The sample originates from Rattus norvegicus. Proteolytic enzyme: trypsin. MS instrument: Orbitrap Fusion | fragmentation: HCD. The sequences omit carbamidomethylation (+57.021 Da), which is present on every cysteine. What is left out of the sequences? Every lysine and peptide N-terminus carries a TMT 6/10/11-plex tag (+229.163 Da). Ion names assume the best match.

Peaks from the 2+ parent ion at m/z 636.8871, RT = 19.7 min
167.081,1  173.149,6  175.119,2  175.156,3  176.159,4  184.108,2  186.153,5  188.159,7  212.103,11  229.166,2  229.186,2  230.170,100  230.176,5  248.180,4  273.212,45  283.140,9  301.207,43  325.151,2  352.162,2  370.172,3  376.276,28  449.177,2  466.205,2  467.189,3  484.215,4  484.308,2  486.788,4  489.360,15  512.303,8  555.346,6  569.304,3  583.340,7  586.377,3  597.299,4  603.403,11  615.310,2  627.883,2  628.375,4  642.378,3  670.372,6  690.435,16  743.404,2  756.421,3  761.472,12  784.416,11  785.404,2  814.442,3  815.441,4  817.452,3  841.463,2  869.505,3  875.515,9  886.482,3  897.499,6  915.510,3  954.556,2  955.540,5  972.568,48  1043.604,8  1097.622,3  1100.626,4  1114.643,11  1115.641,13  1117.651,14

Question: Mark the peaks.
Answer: 184.108 int. PN-CO, 212.103 int. PN, 230.170 cleaved tag, 273.212 a1, 283.140 int. PNA, 301.207 b1, 370.172 int. PNAS, 376.276 y1, 484.215 int. PNASN, 484.308 a3, 486.788 y7^2, 489.360 y2, 512.303 b3, 555.346 a4, 583.340 b4, 586.377 y3-NH3, 597.299 int. PNASNL, 603.403 y3, 627.883 parent-H2O^2, 628.375 parent-NH3^2, 642.378 a5, 670.372 b5, 690.435 y4, 756.421 a6, 761.472 y5, 784.416 b6, 869.505 a7, 875.515 y6, 897.499 b7, 954.556 y7-H2O, 955.540 y7-NH3, 972.568 y7

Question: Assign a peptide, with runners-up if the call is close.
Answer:
- APNASNLK, 0.99

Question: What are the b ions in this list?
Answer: b1, b3, b4, b5, b6 and b7.